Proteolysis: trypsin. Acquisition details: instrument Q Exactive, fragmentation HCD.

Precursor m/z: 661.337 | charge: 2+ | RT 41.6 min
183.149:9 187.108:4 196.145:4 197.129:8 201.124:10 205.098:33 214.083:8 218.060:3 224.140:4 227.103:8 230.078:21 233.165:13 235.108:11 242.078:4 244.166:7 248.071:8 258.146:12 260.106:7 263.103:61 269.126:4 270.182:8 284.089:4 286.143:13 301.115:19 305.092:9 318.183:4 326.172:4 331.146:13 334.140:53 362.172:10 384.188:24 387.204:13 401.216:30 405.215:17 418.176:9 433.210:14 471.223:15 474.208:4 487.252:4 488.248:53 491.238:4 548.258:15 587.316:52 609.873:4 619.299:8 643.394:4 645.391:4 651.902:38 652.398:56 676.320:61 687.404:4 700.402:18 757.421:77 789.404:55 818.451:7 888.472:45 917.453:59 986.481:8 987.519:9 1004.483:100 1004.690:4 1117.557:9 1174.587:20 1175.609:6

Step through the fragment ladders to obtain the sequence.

Neutral mass 1320.659 Da (precursor m/z 661.337, 2+).

The y-ion series, read from the C-terminus, with a start of 19.018 (water plus a proton):
y? 401.216: +382.198 = residues not identified by this step
y? 488.248: +87.032 = S
y? 587.316: +99.068 = V
y? 700.402: +113.086 = L/I
y? 757.421: +57.019 = G
y? 917.453: +160.032 = C(+57.02)
y? 1004.483: +87.030 = S
y? 1117.557: +113.074 = L/I
y? 1174.587: +57.030 = G
Intact peptide (MH+) less the final y ion: 147.08 = F

Start at 1.007 (a proton) and follow the b series from the N-terminus:
b2 205.098: +204.091 = a gap consistent with F + G
b3 318.183: +113.085 = L/I
b4 405.215: +87.032 = S

What the steps support is FGLSC(cam)GLVS{382.198}; they leave the rest open. I and L are not distinguished.

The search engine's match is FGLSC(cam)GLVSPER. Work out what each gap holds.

382.198 = PER (calculated 382.196)
Peptide mass: 1320.650 Da (calculated).

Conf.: good, 90%
Ion assignments: y(3)+ 401.216; y(4)+ 488.248; y(5)+ 587.316; y(6)+ 700.402; y(7)+ 757.421; y(8)+ 917.453; y(9)+ 1004.483; y(10)+ 1117.557; y(11)+ 1174.587; b(2)+ 205.098; b(3)+ 318.183; b(4)+ 405.215; y(3)-NH3+ 384.188; y(4)-NH3+ 471.223; y(9)-H2O+ 986.481; b(4)-H2O+ 387.204; internal-VS 187.108; internal-LS 201.124; internal-C(cam)G 218.060; internal-PE 227.103; internal-SC(cam) 248.071; internal-GLS 258.146; internal-GLV 270.182; internal-SC(cam)G 305.092; internal-C(cam)GL 331.146; internal-GLSC(cam) 418.176